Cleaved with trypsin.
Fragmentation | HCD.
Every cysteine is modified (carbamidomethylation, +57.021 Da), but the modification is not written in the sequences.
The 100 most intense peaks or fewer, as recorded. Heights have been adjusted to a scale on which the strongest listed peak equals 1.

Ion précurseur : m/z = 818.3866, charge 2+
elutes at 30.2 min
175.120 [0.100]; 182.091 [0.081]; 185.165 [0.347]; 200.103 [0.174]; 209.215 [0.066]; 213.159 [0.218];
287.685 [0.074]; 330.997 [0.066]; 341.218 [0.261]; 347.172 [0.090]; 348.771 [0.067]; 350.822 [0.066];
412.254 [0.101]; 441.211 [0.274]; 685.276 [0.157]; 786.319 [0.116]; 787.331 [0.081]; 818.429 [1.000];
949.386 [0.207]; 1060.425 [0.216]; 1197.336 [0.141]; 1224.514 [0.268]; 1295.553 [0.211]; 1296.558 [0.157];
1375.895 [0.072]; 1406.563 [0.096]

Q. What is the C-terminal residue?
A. Valine (V).

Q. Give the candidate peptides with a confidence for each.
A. LVQAFQYTDEHGEV, 99%

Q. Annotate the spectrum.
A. [(185.17, "a2"), (200.10, "int(QA)"), (213.16, "b2"), (341.22, "b3"), (347.17, "int(QAF)"), (412.25, "b4"), (441.21, "y4"), (685.28, "y6"), (786.32, "y7"), (949.39, "y8"), (1060.43, "y9-NH3"), (1224.51, "y10"), (1295.55, "y11"), (1296.56, "y11 13C")]